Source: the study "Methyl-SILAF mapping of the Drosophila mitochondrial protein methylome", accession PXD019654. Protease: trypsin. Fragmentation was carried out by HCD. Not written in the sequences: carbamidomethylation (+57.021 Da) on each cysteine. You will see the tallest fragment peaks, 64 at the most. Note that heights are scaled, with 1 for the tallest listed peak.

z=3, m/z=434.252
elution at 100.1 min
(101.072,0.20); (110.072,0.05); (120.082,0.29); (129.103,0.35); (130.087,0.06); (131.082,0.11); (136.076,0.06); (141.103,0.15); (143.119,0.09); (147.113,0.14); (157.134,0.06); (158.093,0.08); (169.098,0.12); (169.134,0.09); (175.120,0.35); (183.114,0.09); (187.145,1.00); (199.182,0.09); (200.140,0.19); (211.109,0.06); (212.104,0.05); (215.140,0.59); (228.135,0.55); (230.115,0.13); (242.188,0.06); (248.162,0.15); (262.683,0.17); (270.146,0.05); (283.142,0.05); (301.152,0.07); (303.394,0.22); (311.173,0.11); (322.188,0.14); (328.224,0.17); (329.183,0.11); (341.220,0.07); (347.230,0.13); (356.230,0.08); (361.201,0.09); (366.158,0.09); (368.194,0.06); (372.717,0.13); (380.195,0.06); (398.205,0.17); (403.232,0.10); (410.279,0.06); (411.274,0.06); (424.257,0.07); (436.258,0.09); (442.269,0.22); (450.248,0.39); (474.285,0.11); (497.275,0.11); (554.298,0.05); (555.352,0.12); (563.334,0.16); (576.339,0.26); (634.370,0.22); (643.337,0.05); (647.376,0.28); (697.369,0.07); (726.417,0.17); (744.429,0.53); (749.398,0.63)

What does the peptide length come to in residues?
The peptide has 11 residues.

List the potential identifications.
1. LKNPVDALQFR (secure)

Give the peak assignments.
101.072,Imm-Q
120.082,Imm-F
158.093,y1-17
175.120,y1
242.188,b2
311.173,int(NPV)
322.188,y2
356.230,b3
361.201,b7-17^2+
436.258,b4-17
450.248,y3
563.334,y4
634.370,y5
749.398,y6
Probably co-isolated: TLLNIPATQVTK (3+), giving y1 147.113, b2 215.140, y2 248.162, b3 328.224, y3 347.230, b4 442.269, b5 555.352, y5 576.339, y6 647.376, y7 744.429